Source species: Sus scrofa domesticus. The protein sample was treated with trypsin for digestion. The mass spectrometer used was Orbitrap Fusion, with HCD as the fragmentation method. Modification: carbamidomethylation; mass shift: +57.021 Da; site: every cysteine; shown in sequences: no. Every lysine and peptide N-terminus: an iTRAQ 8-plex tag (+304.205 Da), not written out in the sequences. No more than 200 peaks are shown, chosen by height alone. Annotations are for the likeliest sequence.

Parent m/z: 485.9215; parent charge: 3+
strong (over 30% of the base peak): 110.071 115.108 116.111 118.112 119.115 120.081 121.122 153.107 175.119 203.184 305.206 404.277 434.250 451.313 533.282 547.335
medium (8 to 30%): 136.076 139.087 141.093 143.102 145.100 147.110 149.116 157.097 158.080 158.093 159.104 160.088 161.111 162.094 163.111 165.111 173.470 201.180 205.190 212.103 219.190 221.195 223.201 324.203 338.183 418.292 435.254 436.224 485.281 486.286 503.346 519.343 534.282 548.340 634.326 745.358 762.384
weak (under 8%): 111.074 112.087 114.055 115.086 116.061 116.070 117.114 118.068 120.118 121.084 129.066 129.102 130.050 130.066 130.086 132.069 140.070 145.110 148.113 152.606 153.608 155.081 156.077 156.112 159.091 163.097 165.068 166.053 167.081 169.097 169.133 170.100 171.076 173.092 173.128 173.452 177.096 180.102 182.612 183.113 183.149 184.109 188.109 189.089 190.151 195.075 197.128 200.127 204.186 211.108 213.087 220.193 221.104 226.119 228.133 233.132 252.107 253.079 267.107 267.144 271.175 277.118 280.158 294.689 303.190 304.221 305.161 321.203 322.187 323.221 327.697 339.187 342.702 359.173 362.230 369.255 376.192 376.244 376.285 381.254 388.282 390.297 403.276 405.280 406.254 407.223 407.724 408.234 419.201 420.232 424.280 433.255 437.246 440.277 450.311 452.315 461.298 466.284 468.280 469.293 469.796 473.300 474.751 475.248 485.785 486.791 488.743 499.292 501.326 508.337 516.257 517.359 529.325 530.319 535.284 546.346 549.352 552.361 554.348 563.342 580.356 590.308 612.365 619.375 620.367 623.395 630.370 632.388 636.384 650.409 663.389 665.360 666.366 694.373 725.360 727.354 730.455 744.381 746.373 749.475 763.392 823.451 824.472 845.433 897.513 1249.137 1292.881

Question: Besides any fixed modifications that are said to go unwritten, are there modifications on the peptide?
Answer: Reportable modification: yes; oxidation on M3.

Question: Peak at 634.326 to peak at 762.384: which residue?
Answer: Peak-to-peak difference 128.058; matches glutamine (Q), residue mass 128.059.

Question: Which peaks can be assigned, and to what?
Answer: y1 at 175.119 | y2 at 322.187 | y3 at 436.224 | y4 at 533.282 | y4++ at 267.144 | y5 at 634.326 | y6 at 762.384 | b1 at 434.250 | b2 at 547.335 | b3 at 694.373 | y1-NH3 at 158.093 | y2-NH3 at 305.161 | y3-NH3 at 419.201 | y4-NH3 at 516.257 | y6-H2O at 744.381 | y6-NH3 at 745.358 | b2-H2O at 529.325 | b3-CH4SO at 630.370 | a1 at 406.254 | a2 at 519.343 | imm(R-NH3) at 112.087 | reporter at 115.108 | reporter at 116.111 | reporter at 117.114 | reporter at 118.112 | reporter at 119.115 | reporter at 120.118 | reporter at 121.122 | b1 isotope at 435.254 | y4 isotope at 534.282 | y4 2nd isotope at 535.284 | b2 isotope at 548.340 | y6 isotope at 763.392

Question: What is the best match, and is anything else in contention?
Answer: ELM(ox)QTPNFR, very high, 99%

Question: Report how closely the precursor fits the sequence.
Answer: The theoretical m/z is 485.9238, which gives an error of -4.7 ppm.

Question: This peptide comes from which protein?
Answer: Glycerol-3-phosphate dehydrogenase [NAD(+)] (GPD1, A0A8D0QB15), residues 234 to 242 (not unique: other genes encoding it, 5).

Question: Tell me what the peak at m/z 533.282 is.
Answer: The m/z 533.282 peak is y4, meaning the last 4 residues (PNFR), charge 1+.